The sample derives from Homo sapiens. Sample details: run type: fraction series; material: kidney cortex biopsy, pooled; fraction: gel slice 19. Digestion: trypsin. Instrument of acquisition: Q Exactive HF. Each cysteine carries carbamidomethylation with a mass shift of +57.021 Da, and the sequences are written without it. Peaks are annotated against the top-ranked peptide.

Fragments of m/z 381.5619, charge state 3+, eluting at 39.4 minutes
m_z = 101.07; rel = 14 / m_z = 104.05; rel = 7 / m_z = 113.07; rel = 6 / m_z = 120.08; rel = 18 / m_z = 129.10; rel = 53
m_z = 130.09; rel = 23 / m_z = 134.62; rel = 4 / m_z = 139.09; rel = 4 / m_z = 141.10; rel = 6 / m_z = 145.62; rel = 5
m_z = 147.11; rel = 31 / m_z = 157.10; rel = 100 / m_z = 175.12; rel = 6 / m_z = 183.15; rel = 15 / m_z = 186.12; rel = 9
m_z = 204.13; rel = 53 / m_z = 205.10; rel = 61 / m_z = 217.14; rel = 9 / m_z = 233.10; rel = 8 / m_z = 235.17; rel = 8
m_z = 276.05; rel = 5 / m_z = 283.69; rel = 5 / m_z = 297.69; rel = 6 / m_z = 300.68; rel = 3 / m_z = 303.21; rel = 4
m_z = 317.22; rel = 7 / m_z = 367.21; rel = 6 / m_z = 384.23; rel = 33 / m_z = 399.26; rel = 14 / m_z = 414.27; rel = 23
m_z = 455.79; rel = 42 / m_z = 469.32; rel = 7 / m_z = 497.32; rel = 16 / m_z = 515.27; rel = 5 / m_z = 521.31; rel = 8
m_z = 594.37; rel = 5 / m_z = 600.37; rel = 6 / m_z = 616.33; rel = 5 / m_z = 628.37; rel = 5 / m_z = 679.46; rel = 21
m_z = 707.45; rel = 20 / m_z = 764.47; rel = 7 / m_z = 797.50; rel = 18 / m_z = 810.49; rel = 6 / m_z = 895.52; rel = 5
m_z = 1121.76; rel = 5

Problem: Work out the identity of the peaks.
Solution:
147.11: y1 +K
204.13: y2 +G
317.22: y3 +L
414.27: y4 +P
797.50: y7 +NRI
399.26: y7²⁺
455.79: y8²⁺ +L
521.31: y9²⁺ +M
233.10: b2 +TM
616.33: b5 +LNR
129.10: y1-H2O
130.09: y1-NH3
186.12: y2-H2O
205.10: a2
384.23: LNR internal
497.32: LNRI internal
515.27: MLNR internal
104.05: immonium M

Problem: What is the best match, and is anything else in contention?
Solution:
#1 TMLNRIPLGK (0.99)

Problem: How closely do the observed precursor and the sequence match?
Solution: Calculation gives m/z 381.5620, hence an error of -0.2 ppm.